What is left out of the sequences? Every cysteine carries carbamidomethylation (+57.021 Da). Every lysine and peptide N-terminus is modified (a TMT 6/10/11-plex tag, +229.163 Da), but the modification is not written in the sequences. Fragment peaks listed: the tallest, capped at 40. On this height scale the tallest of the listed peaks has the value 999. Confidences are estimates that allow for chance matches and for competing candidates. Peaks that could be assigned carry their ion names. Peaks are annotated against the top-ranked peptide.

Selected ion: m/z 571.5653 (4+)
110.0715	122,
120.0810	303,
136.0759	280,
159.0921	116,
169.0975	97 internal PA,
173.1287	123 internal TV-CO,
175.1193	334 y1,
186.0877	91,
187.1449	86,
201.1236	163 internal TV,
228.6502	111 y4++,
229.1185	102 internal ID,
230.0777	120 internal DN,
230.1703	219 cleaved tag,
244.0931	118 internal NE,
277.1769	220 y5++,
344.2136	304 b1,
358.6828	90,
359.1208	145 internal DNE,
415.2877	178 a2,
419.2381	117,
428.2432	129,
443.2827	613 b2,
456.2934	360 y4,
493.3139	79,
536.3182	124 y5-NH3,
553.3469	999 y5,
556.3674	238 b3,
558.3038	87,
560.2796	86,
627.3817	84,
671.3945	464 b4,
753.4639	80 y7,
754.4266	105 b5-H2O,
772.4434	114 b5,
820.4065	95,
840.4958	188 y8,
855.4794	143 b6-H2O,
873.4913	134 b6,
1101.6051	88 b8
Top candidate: NVIDTTLDNEVSTVPPAIR
Conf.: 99%
Not ruled out: none close
Modifications: only the fixed ones | Calculated mass: 2282.2321 Da | Matched intensity: 77% | Backbone bonds with an ion: 12 of 18 | Protein: Succinate dehydrogenase [ubiquinone] flavoprotein subunit, mitochondrial (SdhA, Q94523) | Residues: 641-659 | Protein's organism: Drosophila melanogaster | Residues whose order the peaks leave open: L7-D8, N9-V11, T13-V14, P16-I18

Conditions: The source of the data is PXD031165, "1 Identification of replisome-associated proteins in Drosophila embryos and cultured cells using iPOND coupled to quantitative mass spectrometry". This one is from Drosophila melanogaster. The sample: extract: iPOND streptavidin pull-down of EdU-labelled nascent chromatin; multiplexed conditions: EdU pulse and thymidine chase replicates. Digestion of the proteins employed trypsin. Ions fragmented via HCD.